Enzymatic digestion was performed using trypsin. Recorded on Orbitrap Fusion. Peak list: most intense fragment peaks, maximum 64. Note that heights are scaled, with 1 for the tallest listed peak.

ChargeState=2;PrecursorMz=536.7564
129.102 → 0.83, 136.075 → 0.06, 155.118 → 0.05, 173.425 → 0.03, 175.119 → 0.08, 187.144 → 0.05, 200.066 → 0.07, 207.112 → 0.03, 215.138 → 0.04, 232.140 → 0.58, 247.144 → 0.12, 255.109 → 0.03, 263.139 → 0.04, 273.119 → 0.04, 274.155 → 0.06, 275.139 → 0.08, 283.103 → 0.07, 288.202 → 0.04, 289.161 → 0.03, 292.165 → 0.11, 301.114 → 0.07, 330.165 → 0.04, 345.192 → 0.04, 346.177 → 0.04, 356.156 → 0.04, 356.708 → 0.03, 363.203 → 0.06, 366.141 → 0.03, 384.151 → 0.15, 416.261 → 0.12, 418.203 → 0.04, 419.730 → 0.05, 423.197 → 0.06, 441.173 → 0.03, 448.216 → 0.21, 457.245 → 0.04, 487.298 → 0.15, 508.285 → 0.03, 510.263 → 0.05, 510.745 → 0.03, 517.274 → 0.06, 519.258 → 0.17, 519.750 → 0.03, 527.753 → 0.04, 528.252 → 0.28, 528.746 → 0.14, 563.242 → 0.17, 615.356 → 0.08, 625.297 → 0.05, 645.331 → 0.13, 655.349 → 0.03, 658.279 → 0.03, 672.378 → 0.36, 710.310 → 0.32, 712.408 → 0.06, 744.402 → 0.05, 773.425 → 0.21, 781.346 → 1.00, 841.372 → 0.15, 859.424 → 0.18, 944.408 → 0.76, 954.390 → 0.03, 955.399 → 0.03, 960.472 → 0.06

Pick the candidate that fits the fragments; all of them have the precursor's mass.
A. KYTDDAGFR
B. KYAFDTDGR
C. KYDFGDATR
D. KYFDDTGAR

Which one? B, KYAFDTDGR. The matched b and y ions number 4 for A, 11 for B, 5 for C and 5 for D.

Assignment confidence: 99%
Peaks accounted for: y7 at 781.346; y8 at 944.408; y2 at 232.140; y6 at 710.310; y4 at 448.216; y5 at 563.242; b7 at 841.372; b2 at 292.165; b2-NH3 at 275.139; y1 at 175.119; imm(Y) at 136.075; b2-H2O at 274.155; b3 at 363.203; b5 at 625.297; b3-H2O at 345.192; b3-NH3 at 346.177; prec-H2O++ at 527.753; y5-H2O++ at 273.119